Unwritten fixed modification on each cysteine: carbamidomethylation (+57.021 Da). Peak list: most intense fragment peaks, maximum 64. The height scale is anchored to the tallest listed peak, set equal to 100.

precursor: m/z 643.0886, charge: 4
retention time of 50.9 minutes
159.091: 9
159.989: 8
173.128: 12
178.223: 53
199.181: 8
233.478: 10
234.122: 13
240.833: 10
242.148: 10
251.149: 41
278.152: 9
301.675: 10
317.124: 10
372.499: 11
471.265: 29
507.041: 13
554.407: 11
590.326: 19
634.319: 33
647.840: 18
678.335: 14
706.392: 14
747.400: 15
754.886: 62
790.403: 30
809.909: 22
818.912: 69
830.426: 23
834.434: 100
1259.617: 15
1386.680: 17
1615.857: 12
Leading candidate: IHSIDSGTRLVDVDAGVSLDQLMK - 0.90
Elemental formula: C109H185N31O38S | Matched intensity: 59% | Cleavages seen: 10 of 23 | Source protein: Decaprenylphosphoryl-beta-D-ribose oxidase (dprE1, A0R607) | Organism: Mycolicibacterium smegmatis
Marked peaks:
mz,ion
834.434,y7
818.912,b16++
754.886,b14++
251.149,b2
634.319,y5
790.403,b15++
809.909,b16-H2O++
590.326,b11++
647.840,b12++
747.400,y6
242.148,int. QL
278.152,y2

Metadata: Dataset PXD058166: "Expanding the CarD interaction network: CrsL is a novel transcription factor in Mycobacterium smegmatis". In terms of species, the sample is from Mycolicibacterium smegmatis. The sample: material: cells; genotype: ApeB-FLAG; treatment: anhydrotetracycline induction; dose: 10 ng/mL anhydrotetracycline; time: stationary phase (24 h); medium: Middlebrook 7H9 with 0.2% glycerol and 0.05% Tween 80; extract: anti-FLAG immunoprecipitation eluate. Proteins were digested with trypsin. Instrument used: Orbitrap Fusion Lumos. Fragmentation used: HCD.